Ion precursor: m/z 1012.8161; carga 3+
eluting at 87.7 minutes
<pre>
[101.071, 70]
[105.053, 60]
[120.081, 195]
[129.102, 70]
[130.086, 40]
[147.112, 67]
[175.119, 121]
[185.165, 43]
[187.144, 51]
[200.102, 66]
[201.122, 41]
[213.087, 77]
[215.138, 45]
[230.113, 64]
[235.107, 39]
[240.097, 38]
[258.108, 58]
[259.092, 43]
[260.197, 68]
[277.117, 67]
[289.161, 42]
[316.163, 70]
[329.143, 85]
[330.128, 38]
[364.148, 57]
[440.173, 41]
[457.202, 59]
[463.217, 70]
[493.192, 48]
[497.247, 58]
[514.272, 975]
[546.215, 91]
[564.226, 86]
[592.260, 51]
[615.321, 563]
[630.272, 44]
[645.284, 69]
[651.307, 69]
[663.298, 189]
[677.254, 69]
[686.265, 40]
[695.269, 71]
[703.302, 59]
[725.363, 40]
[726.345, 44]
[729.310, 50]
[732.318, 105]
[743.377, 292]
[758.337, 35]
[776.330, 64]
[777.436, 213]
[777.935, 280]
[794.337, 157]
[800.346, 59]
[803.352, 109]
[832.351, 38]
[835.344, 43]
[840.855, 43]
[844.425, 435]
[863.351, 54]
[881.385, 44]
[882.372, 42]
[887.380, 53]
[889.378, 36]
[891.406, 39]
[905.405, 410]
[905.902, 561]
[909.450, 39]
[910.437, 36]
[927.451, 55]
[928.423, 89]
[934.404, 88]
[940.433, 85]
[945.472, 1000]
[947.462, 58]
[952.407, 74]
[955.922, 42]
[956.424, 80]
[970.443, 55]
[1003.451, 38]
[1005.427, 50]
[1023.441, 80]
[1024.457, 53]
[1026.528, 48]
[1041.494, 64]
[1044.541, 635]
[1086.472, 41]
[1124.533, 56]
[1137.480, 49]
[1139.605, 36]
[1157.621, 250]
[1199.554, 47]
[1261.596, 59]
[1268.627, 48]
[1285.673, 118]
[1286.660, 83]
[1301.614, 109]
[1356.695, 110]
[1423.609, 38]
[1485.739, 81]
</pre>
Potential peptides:
1. VSFEEAMSAANSAQQEAQLVTTQTPQNR, 99%
Molecular formula: C125H202N38O48S
Calculated mass: 3035.4254 Da
Error: +0.3 ppm
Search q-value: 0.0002
Neutral mass: 3035.426 Da
Order not shown by the fragments: V1-E4, S8-A9, S12-Q14, Q15-A17, P25-Q26
Ion assignments:
101.071	imm Q
120.081	imm F
175.119	y1
200.102	internal AQ
201.122	internal VT
230.113	internal TQ
235.107	internal SF
240.097	internal QE-H2O
258.108	internal QE
259.092	internal EE
277.117	internal FE
289.161	y2
316.163	b3-H2O
329.143	internal QEA
330.128	internal EEA
364.148	internal SFE
457.202	internal AQQE
463.217	b4
493.192	internal SFEE
497.247	y4-NH3
514.272	y4
592.260	b5
615.321	y5
645.284	b6-H2O
663.298	b6
725.363	y6-H2O
726.345	y6-NH3
743.377	y6
776.330	b7-H2O
794.337	b7
844.425	y7
863.351	b8-H2O
934.404	b9-H2O
945.472	y8
952.407	b9
1005.427	b10-H2O
1023.441	b10
1026.528	y9-H2O
1044.541	y9
1137.480	b11
1139.605	y10-H2O
1157.621	y10
1285.673	y11
1423.609	b14

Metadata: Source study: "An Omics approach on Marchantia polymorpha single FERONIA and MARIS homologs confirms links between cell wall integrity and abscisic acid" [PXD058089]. The sample under study is from Marchantia polymorpha. Sample details: run type: fraction series; material: thallus with rhizoids; pooled conditions: Tak-1, Tak-2, Mpfer-1, Mpmri-1; extract: strong cation exchange fractionation; fraction: SCX fraction 6. Digestion protease: trypsin. How were the spectra acquired? On Q Exactive Plus, using HCD.